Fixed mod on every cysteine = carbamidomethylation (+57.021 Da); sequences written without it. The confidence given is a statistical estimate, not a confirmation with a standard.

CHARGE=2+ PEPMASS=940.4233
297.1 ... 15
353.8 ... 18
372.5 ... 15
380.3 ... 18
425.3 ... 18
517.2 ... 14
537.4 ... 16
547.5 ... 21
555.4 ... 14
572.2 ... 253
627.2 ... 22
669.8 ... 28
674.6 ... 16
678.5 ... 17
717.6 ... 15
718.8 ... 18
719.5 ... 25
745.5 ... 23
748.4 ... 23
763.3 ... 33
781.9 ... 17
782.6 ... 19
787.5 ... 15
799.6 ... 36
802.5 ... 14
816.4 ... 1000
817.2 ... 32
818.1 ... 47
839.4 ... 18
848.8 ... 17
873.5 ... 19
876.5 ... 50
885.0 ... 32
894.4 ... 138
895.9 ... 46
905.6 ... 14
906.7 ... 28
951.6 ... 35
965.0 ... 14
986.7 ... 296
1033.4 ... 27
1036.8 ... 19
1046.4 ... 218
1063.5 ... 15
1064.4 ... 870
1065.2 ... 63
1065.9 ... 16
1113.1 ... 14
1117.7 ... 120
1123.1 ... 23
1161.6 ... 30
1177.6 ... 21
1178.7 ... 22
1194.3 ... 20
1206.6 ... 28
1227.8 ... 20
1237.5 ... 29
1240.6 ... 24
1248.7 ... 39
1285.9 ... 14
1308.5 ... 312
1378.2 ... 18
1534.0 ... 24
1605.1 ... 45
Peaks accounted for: 816.4 y7; 1064.4 b11; 1308.5 b13; 986.7 y9; 572.2 y5; 1046.4 b11-H2O; 894.4 b9; 1117.7 y10; 876.5 b9-H2O; 1248.7 y11; 951.6 b10; 763.3 b8; 817.2 y7 13C; 1161.6 b12; 719.5 y6; 745.5 b8-H2O
Rank 1: AMTDGGVMMGIPFPQAQE
Reliability: secure
Mods: none | Molecular formula: C80H126N20O26S3 | Calculated monoisotopic mass: 1878.8314 Da | Precursor error: +0.3 ppm | Share of listed intensity explained: 77% | Bond coverage: 7 of 17 | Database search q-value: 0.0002 | Neutral mass: 1878.832 Da | Order taken from the database: A1-V7, P14-E18

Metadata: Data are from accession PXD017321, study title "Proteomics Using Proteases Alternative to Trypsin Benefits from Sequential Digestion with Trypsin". Organism of origin: Schizosaccharomyces pombe OY26. Experimental condition: strain: oy26; material: whole cell lysate; extract: in-gel digest with GluC. Protease: Glu-C. Mass spectrometer LTQ Orbitrap Elite, fragmentation CID. Expect fragment mass errors of up to 0.5 m/z.